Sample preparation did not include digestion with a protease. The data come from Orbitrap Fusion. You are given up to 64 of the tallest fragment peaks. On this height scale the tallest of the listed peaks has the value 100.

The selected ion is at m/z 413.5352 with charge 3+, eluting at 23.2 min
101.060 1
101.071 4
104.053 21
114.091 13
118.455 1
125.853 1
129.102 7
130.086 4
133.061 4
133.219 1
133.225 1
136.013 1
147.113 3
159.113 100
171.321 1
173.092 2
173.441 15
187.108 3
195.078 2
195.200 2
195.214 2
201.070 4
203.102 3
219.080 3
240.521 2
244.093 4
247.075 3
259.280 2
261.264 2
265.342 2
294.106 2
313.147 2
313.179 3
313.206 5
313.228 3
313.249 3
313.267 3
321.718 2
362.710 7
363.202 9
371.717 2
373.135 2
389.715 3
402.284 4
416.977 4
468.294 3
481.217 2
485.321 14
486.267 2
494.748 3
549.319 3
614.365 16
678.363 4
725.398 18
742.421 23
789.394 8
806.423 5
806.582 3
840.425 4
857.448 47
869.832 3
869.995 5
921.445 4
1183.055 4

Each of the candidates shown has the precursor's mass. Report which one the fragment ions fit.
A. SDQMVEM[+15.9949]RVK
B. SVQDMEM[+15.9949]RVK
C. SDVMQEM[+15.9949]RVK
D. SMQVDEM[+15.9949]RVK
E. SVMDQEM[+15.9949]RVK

(E)
A count of matched b and y ions gives 4 for A, 5 for B, 5 for C, 5 for D and 7 for E.

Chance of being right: 99%
Assignments:
147.113,y1
402.284,y3
549.319,y4
678.363,y5
806.423,y6
921.445,y7
187.108,b2
129.102,y1-18
130.086,y1-17
485.321,y4-64
614.365,y5-64
742.421,y6-64
789.394,y6-17
857.448,y7-64
159.113,a2
373.135,DQE internal
101.071,Q immonium
104.053,M immonium